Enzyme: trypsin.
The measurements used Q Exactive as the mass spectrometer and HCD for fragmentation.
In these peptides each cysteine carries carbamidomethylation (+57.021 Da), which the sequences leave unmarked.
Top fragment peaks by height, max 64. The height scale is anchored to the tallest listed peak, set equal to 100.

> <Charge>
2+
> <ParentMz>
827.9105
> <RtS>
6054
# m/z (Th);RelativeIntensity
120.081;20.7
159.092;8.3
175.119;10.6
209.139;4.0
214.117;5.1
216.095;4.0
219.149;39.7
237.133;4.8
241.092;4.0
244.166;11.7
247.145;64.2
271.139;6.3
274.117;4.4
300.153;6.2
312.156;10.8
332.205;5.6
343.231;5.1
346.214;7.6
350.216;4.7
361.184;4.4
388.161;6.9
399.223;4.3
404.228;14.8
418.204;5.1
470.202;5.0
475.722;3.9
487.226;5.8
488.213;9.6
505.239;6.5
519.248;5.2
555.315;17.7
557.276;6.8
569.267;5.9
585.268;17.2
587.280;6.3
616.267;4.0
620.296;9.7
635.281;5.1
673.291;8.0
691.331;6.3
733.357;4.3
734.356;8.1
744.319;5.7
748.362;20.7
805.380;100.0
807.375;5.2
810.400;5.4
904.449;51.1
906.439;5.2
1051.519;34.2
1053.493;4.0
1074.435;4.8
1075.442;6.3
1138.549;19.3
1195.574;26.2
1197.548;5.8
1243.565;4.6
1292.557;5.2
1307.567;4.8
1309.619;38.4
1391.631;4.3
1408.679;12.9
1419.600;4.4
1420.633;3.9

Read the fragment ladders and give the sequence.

The precursor ion at m/z 827.9105 carries charge 2+, so its neutral mass is 1653.806 Da.

y series from the C-terminal end, starting value H2O + H+ (19.018):
y1 175.119: +156.101 = R
y3 404.228: +229.109 = possibly Q + T (order not shown)
y4 519.248: +115.020 = D
y5 620.296: +101.048 = T
y6 691.331: +71.035 = A
y7 748.362: +57.031 = G
y8 805.380: +57.018 = G
y9 904.449: +99.069 = V
y10 1051.519: +147.070 = F
y11 1138.549: +87.030 = S
y12 1195.574: +57.025 = G
y13 1309.619: +114.045 = N
y14 1408.679: +99.060 = V
Delta mass, final y ion to intact peptide (MH+): 246.13 = possibly F + V (order not shown)

b series, read from the N-terminus, starting from a proton (1.007):
b2 247.145: +246.138 = possibly F + V (order not shown)
b3 346.214: +99.069 = V

So far the sequence reads [246.138]VNGSFVGGATD[229.109]R, with masses in place of the unread parts.

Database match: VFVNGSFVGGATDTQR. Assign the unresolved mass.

VF weighs 246.137, for the gap of 246.138.
TQ weighs 229.106, for the gap of 229.109.
Whole peptide: calculated 1653.811 Da, measured 1653.806.

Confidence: secure, 99%
Fragment matches: 175.12 -> y1; 404.23 -> y3; 519.25 -> y4; 620.30 -> y5; 691.33 -> y6; 748.36 -> y7; 805.38 -> y8; 904.45 -> y9; 1051.52 -> y10; 1138.55 -> y11; 1195.57 -> y12; 1309.62 -> y13; 1408.68 -> y14; 247.15 -> b2; 346.21 -> b3; 587.28 -> b6-NH3; 733.36 -> b7-H2O; 734.36 -> b7-NH3; 219.15 -> a2; 214.12 -> VN internal; 271.14 -> VNG internal; 120.08 -> imm F